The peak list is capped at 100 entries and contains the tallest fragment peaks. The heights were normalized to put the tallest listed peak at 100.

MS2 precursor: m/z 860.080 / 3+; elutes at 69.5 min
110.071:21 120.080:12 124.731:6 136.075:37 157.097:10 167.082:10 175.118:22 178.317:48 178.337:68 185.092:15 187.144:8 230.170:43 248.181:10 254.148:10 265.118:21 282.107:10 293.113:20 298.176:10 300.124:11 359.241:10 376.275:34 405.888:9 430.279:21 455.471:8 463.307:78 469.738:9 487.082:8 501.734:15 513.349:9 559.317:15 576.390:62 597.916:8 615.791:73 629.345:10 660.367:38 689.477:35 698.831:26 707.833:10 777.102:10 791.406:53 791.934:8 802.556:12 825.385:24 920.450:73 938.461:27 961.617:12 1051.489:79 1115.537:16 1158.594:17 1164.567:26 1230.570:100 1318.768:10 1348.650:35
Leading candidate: YEIHRDSTLDPSLMEMTEAALR 99%
Mods: none | Molecular formula: C109H176N30O38S2 | Calculated monoisotopic mass: 2577.2203 Da | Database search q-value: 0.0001 | Protein match: Alkaline phosphatase, placental type (ALPP, P05187) | Observed mass: 2577.218 Da | Order not shown by the fragments: Y1-E2, I3-T8, P11-S12, A20-L21
Annotation: 175.118 y1 +R; 359.241 y3 +AL; 430.279 y4 +A; 559.317 y5 +E; 660.367 y6 +T; 791.406 y7 +M; 920.450 y8 +E; 1051.489 y9 +M; 1164.567 y10 +L; 1348.650 y12 +PS; 293.113 b2 +YE; 501.734 b8++; 1115.537 b9 +L; 1230.570 b10 +D; 615.791 b10++; 707.833 b12++ +PS; 698.831 b12-H2O++; 265.118 a2; 157.097 int. PS-CO; 167.082 int. PS-H2O; 185.092 int. PS; 298.176 int. PSL; 110.071 imm H; 136.075 imm Y

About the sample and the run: The sample material stems from Homo sapiens. Recorded for this sample: material: cultured cells. Proteolysis: trypsin. Instrument = Orbitrap Fusion Lumos; fragmentation = HCD.